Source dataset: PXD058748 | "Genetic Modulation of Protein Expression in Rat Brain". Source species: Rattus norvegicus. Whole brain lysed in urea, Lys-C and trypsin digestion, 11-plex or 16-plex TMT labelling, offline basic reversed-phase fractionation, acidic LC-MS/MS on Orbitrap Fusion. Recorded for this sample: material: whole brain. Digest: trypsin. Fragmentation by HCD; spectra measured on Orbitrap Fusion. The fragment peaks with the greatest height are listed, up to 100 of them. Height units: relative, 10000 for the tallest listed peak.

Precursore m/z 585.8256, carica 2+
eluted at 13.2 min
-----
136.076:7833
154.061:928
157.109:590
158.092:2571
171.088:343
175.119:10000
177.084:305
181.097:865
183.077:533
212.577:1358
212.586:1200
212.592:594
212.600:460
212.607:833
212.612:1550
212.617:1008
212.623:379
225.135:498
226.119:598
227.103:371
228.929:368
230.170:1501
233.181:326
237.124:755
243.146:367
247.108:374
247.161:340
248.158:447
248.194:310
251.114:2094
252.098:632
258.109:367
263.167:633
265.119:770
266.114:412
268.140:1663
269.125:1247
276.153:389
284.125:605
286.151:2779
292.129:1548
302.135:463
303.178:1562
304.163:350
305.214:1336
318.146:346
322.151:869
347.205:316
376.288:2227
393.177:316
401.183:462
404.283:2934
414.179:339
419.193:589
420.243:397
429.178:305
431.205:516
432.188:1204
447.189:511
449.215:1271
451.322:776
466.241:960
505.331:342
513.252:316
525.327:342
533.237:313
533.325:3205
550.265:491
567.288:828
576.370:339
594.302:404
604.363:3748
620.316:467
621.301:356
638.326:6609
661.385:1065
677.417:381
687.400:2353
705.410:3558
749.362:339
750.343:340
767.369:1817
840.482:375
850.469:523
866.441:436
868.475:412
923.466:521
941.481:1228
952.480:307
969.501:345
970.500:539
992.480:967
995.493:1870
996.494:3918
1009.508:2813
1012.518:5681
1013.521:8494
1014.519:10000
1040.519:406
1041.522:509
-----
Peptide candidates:
- (tmtpro)-VEATYQR - very high, 99%
Mods: a TMTpro tag on the N-terminus | Calculated mass: 1169.6365 Da | Explained intensity: 48% | Backbone bonds with an ion: 6 of 6 | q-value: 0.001 | Measured neutral mass: 1169.637 Da | Stretches of unproven order: none
What each peak is:
175.119,y1
303.178,y2
466.241,y3
567.288,y4
638.326,y5
767.369,y6
404.283,b1
533.325,b2
604.363,b3
705.410,b4
868.475,b5
157.109,y1-H2O
158.092,y1-NH3
286.151,y2-NH3
449.215,y3-NH3
550.265,y4-NH3
620.316,y5-H2O
621.301,y5-NH3
749.362,y6-H2O
750.343,y6-NH3
687.400,b4-H2O
850.469,b5-H2O
376.288,a1
505.331,a2
576.370,a3
677.417,a4
840.482,a5
237.124,internal-TY-CO
247.108,internal-TY-H2O
265.119,internal-TY
284.125,internal-EAT-H2O
292.129,internal-YQ
302.135,internal-EAT
393.177,internal-TYQ
136.076,imm(Y)
305.214,tag ion